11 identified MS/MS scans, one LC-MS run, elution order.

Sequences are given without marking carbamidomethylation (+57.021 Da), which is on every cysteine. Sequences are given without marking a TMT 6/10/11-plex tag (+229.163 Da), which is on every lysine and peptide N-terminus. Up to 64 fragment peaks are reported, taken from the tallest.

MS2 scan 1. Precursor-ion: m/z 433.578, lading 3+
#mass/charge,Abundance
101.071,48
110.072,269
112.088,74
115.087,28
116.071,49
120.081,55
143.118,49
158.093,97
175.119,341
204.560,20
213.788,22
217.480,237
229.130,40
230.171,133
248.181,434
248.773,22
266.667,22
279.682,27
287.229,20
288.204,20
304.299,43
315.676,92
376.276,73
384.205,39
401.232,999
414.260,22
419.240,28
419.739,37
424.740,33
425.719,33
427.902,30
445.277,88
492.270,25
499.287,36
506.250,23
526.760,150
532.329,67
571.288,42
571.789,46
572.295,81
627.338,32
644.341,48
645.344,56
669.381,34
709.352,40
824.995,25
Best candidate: ERDHPFLR
Est. probability: 95%
Intensity explained: 31%
Backbone bonds with an ion: 4 of 7
Fragment assignments:
m/z 110.07: immonium H
m/z 112.09: immonium R-NH3
m/z 120.08: immonium F
m/z 158.09: y1-NH3
m/z 175.12: y1
m/z 230.17: tag ion
m/z 266.67: y4++
m/z 288.20: y2
m/z 315.68: b3++
m/z 384.21: b4++
m/z 427.90: precursor-NH3+++
m/z 506.25: internal RDHP
m/z 532.33: y4
m/z 669.38: y5

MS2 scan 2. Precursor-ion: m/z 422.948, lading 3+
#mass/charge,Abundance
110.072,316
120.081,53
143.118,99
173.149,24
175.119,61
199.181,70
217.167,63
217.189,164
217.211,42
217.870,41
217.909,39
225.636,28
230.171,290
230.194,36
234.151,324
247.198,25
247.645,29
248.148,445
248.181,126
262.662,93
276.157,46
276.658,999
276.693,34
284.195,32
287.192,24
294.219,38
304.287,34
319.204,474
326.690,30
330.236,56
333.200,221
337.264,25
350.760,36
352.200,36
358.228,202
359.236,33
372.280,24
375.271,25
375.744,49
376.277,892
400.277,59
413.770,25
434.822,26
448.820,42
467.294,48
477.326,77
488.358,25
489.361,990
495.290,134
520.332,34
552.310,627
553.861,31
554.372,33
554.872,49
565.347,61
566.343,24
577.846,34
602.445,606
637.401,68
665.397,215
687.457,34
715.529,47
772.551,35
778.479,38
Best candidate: QHGIILK
Est. probability: 99%
Intensity explained: 69%
Backbone bonds with an ion: 6 of 6
Fragment assignments:
m/z 110.07: immonium H
m/z 230.17: tag ion
m/z 248.15: b2++
m/z 276.66: b3++
m/z 284.20: internal GII
m/z 330.24: a1
m/z 333.20: b4++
m/z 358.23: b1
m/z 376.28: y1
m/z 467.29: a2
m/z 489.36: y2
m/z 495.29: b2
m/z 552.31: b3
m/z 602.45: y3
m/z 637.40: a4
m/z 665.40: b4
m/z 715.53: y4
m/z 772.55: y5
m/z 778.48: b5

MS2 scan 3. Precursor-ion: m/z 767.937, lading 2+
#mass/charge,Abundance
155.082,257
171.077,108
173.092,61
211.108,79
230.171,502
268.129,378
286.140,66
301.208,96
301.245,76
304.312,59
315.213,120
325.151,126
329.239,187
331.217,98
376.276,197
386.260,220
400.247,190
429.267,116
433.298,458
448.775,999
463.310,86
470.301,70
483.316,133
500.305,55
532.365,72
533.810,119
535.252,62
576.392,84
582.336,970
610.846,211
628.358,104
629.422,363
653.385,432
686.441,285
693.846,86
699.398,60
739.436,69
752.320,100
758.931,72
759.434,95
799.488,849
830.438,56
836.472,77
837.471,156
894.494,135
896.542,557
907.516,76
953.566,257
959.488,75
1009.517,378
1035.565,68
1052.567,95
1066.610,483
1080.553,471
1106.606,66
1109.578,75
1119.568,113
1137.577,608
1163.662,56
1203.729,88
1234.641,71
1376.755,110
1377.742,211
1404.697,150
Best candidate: AQAQAMELSK
Est. probability: 90%
Intensity explained: 14%
Backbone bonds with an ion: 9 of 9
Fragment assignments:
m/z 230.17: tag ion
m/z 301.21: b1
m/z 376.28: y1
m/z 429.27: b2
m/z 463.31: y2
m/z 500.31: b3
m/z 576.39: y3
m/z 628.36: b4
m/z 699.40: b5
m/z 758.93: precursor-H2O++
m/z 759.43: precursor-NH3++
m/z 830.44: b6
m/z 836.47: y5
m/z 907.52: y6
m/z 959.49: b7
m/z 1035.57: y7
m/z 1106.61: y8

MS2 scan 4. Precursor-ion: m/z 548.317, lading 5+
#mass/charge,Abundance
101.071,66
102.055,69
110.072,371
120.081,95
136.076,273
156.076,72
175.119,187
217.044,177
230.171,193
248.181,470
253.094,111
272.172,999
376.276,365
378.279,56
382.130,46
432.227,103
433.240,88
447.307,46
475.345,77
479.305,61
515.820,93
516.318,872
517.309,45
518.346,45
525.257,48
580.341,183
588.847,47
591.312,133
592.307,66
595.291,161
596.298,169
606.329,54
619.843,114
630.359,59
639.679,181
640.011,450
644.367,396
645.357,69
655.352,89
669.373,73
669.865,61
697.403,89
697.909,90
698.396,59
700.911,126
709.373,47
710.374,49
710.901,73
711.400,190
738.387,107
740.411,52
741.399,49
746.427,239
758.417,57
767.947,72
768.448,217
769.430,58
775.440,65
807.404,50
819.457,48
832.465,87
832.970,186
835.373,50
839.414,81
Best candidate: LKQESDQLVLNQHPASDK
Est. probability: 90%
Intensity explained: 25%
Backbone bonds with an ion: 7 of 17
Protein: Desmoplakin (Dsp, F1LMV6)
Fragment assignments:
m/z 101.07: immonium Q
m/z 102.06: immonium E
m/z 110.07: immonium H
m/z 230.17: tag ion
m/z 376.28: y1
m/z 433.24: y6-H2O++
m/z 479.31: b4++
m/z 580.34: b6++
m/z 619.84: y9++
m/z 644.37: b7++
m/z 669.37: y10++
m/z 700.91: b8++
m/z 746.43: y5

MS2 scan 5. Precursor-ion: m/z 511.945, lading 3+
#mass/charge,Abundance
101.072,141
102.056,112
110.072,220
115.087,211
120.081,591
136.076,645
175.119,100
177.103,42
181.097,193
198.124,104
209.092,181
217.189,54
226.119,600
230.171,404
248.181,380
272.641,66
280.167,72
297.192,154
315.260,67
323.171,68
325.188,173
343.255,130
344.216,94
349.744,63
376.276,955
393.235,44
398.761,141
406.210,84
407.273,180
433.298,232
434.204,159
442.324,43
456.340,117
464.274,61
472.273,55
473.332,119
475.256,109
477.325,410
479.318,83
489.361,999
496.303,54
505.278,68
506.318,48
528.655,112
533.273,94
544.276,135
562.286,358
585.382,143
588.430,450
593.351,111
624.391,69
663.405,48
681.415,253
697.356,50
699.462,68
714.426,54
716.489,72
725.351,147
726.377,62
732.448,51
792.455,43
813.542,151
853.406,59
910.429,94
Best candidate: NMSYQGFTK
Est. probability: 99%
Intensity explained: 42%
Backbone bonds with an ion: 8 of 8
Fragment assignments:
m/z 101.07: immonium Q
m/z 120.08: immonium F
m/z 136.08: immonium Y
m/z 230.17: tag ion
m/z 344.22: b1
m/z 376.28: y1
m/z 434.20: internal QGFT
m/z 475.26: b2
m/z 477.33: y2
m/z 544.28: b3-H2O
m/z 562.29: b3
m/z 624.39: y3
m/z 663.41: y4-H2O
m/z 681.42: y4
m/z 697.36: a4
m/z 725.35: b4
m/z 792.46: y5-NH3
m/z 853.41: b5
m/z 910.43: b6

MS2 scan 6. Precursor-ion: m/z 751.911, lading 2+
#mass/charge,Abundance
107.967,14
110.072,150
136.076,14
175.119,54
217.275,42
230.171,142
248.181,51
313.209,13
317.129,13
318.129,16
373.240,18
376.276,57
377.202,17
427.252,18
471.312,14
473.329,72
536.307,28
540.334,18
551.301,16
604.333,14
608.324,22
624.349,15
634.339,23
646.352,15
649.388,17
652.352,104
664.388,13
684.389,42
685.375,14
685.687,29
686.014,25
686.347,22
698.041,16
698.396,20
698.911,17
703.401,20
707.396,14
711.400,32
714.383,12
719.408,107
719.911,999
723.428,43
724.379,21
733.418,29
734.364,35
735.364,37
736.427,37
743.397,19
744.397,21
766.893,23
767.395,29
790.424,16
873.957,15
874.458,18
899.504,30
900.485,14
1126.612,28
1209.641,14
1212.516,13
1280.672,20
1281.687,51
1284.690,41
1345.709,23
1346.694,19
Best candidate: M(ox)NLYSLCK
Est. probability: 90%
Intensity explained: 50%
Backbone bonds with an ion: 6 of 7
Protein: Serine/threonine-protein kinase Nek7 (Nek7, D3ZBE5)
Fragment assignments:
m/z 136.08: immonium Y
m/z 230.17: tag ion
m/z 376.28: y1
m/z 377.20: b1
m/z 427.25: b2-CH4SO
m/z 536.31: y2
m/z 540.33: b3-CH4SO
m/z 604.33: b3
m/z 649.39: y3
m/z 703.40: b4-CH4SO
m/z 719.91: precursor-CH4SO++
m/z 736.43: y4
m/z 743.40: precursor-NH3++
m/z 767.40: b4
m/z 790.42: b5-CH4SO
m/z 1126.61: y7

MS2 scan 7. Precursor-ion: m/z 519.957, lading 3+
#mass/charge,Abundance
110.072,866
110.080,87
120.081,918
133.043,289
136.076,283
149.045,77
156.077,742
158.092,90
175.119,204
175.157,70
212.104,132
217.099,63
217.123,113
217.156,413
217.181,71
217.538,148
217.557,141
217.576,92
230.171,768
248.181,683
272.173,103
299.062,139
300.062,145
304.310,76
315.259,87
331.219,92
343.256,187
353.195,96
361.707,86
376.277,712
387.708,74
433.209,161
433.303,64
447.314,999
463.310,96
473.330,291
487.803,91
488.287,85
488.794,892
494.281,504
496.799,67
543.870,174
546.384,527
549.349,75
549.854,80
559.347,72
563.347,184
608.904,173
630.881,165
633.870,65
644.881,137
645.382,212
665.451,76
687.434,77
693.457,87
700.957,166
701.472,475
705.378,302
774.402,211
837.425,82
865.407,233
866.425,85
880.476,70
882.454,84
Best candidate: TYPNCFVAK
Est. probability: 99%
Intensity explained: 39%
Backbone bonds with an ion: 7 of 8
Protein: DEP domain containing MTOR-interacting protein (Deptor, F1M8Y4)
Fragment assignments:
m/z 120.08: immonium F
m/z 133.04: immonium C(cam)
m/z 136.08: immonium Y
m/z 230.17: tag ion
m/z 331.22: b1
m/z 376.28: y1
m/z 447.31: y2
m/z 494.28: b2
m/z 546.38: y3
m/z 563.35: a3
m/z 693.46: y4
m/z 705.38: b4
m/z 865.41: b5

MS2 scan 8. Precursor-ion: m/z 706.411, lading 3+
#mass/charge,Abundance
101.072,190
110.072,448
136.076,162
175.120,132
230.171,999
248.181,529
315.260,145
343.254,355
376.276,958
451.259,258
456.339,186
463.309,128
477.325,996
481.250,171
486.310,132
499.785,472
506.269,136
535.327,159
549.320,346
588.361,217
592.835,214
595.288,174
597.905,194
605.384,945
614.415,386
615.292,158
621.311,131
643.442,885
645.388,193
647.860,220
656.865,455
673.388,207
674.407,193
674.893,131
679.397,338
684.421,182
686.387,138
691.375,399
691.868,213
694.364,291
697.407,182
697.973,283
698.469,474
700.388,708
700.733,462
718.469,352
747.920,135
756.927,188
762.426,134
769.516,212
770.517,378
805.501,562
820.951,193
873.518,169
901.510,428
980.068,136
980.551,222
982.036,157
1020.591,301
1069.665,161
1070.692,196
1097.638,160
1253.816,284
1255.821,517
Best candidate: RWETVPVSQSLQTK
Est. probability: 99%
Intensity explained: 53%
Backbone bonds with an ion: 9 of 13
Fragment assignments:
m/z 101.07: immonium Q
m/z 230.17: tag ion
m/z 376.28: y1
m/z 451.26: b5++
m/z 477.33: y2
m/z 499.79: b6++
m/z 549.32: b7++
m/z 588.36: y3-NH3
m/z 592.84: b8++
m/z 605.38: y3
m/z 647.86: b9-H2O++
m/z 656.87: b9++
m/z 691.38: b10-H2O++
m/z 691.87: b10-NH3++
m/z 700.39: b10++
m/z 700.73: precursor-NH3+++
m/z 718.47: y4
m/z 747.92: b11-H2O++
m/z 756.93: b11++
m/z 805.50: y5
m/z 820.95: b12++
m/z 873.52: a5
m/z 901.51: b5
m/z 980.55: b6-H2O
m/z 1020.59: y7
m/z 1097.64: b7

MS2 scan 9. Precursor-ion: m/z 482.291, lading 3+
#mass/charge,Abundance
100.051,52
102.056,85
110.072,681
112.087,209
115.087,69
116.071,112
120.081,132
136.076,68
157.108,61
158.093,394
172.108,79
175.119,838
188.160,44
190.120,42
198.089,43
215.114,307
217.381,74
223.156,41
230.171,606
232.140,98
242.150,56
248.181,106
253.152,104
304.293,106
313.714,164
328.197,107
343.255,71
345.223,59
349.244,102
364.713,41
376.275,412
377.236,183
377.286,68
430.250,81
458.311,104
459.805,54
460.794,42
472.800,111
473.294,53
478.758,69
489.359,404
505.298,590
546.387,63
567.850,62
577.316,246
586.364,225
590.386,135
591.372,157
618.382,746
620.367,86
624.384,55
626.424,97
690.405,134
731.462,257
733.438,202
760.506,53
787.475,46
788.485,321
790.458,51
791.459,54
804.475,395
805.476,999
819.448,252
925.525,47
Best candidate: EAFLEHLK
Est. probability: 99%
Intensity explained: 28%
Backbone bonds with an ion: 6 of 7
Fragment assignments:
m/z 102.06: immonium E
m/z 110.07: immonium H
m/z 120.08: immonium F
m/z 230.17: tag ion
m/z 313.71: y3++
m/z 376.28: y1
m/z 430.25: b2
m/z 478.76: b6++
m/z 489.36: y2
m/z 577.32: b3
m/z 626.42: y3
m/z 690.41: b4
m/z 819.45: b5

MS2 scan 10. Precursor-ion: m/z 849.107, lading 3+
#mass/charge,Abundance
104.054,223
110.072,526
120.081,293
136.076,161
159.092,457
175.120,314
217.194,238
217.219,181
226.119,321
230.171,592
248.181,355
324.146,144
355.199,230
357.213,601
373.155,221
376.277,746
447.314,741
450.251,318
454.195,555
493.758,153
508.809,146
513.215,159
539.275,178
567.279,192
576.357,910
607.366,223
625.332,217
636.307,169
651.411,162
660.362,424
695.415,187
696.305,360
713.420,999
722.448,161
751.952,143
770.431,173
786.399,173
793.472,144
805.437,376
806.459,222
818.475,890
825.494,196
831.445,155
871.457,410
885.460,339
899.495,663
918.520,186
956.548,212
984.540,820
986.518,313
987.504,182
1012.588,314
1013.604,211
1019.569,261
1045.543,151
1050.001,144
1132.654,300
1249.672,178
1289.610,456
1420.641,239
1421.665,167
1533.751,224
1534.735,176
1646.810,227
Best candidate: YTIYDTSTDMLLWHEAK
Est. probability: 99%
Intensity explained: 48%
Backbone bonds with an ion: 12 of 16
Protein: Interferon stimulated exonuclease gene 20 (Isg20, A0A0G2KA38)
Fragment assignments:
m/z 104.05: immonium M
m/z 110.07: immonium H
m/z 136.08: immonium Y
m/z 159.09: immonium W
m/z 230.17: tag ion
m/z 324.15: internal WH
m/z 357.21: y4++
m/z 376.28: y1
m/z 447.31: y2
m/z 450.25: y5++
m/z 576.36: y3
m/z 607.37: b3
m/z 695.42: y4-H2O
m/z 713.42: y4
m/z 770.43: b4
m/z 885.46: b5
m/z 899.50: y5
m/z 986.52: b6
m/z 1012.59: y6
m/z 1050.00: b15++
m/z 1289.61: b9
m/z 1420.64: b10
m/z 1533.75: b11
m/z 1646.81: b12

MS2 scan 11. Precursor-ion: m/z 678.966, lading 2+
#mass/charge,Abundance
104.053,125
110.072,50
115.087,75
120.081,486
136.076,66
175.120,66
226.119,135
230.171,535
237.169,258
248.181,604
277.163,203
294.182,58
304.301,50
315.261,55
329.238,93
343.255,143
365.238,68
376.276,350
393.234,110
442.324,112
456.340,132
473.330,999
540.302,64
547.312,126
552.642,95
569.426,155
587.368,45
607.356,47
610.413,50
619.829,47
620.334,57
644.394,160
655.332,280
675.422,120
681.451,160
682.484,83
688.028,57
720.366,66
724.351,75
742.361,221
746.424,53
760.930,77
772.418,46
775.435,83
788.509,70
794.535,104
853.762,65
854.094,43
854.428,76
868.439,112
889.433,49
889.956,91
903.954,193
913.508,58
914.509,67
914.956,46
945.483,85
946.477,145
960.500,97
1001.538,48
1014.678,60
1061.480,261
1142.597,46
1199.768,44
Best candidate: LLLITTPK
Est. probability: 99%
Intensity explained: 30%
Backbone bonds with an ion: 6 of 7
Protein: Coiled-coil domain-containing protein 80 (Ccdc80, Q6QD51)
Fragment assignments:
m/z 230.17: tag ion
m/z 315.26: a1
m/z 343.26: b1
m/z 376.28: y1
m/z 456.34: b2
m/z 473.33: y2
m/z 569.43: b3
m/z 675.42: y4
m/z 788.51: y5
m/z 1014.68: y7

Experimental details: Sample organism: Rattus norvegicus. Sample details: material: adenohypophysis; multiplexed conditions: negative control and GnRH (gonadorelin) treated. The protein sample was treated with trypsin for digestion. For these measurements the instrument was Q Exactive HF and fragmentation was done by HCD.